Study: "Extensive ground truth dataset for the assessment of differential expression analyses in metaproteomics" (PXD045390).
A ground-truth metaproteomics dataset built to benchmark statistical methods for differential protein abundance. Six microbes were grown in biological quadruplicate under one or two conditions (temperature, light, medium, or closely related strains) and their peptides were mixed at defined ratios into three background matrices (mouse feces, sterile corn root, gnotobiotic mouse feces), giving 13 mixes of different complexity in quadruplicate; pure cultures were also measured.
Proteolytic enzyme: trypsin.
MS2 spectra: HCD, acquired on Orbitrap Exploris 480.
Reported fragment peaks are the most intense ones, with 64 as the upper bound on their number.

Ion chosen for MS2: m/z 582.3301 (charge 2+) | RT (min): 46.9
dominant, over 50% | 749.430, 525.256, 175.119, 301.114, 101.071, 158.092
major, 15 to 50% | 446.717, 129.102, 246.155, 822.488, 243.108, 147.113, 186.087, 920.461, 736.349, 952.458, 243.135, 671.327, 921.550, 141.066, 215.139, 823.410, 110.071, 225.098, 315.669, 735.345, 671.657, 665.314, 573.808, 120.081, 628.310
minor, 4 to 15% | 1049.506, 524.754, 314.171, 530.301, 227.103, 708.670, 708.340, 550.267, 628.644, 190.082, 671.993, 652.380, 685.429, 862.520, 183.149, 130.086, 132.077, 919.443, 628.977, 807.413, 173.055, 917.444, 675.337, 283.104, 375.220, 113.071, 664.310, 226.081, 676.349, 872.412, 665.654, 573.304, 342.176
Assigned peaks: Imm-Q at 101.071, y1-H2O at 129.102, y7 at 822.488, b2 at 243.108, y1 at 147.113, y8 at 921.550, Imm-H at 110.071, b2-H2O at 225.098, precursor-NH3++ at 573.808, y6 at 685.429, y1-NH3 at 130.086, b7 at 807.413, b2-NH3 at 226.081, b3 at 342.176
Best hit: NQVHLNTPIK 99%
Modifications: none | Formula: C51H86N16O15 | Calculated monoisotopic mass: 1162.6459 Da | Neutral mass: 1162.646 Da